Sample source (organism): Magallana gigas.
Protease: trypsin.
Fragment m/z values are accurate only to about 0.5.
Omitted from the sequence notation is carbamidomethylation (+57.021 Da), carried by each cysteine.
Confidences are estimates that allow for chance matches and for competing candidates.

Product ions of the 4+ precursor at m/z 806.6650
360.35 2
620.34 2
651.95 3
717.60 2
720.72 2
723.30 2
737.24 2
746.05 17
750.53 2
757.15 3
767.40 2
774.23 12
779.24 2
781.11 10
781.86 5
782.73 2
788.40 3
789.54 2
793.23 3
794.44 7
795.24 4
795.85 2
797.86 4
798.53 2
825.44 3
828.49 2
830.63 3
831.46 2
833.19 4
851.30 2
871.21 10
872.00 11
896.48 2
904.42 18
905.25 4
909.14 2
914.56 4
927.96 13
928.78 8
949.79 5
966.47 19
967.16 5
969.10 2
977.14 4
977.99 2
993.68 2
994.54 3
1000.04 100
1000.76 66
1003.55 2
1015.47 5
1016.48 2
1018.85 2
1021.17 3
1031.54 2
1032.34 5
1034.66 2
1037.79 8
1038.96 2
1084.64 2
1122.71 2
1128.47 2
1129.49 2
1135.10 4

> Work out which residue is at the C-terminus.
Lysine, symbol K.

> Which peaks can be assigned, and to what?
- y17++, 977.14
- y23+++, 871.21
- y24+++, 904.42
- y26+++, 966.47
- y27+++, 1000.04
- y28+++, 1037.79
- b19++, 1021.17
- b8-H2O, 825.44
- b17++ or y25+++, 927.96

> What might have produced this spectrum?
1. ILTDAVDDITTIHDFLAVSESHILEDVNK [almost certain]

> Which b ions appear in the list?
b19.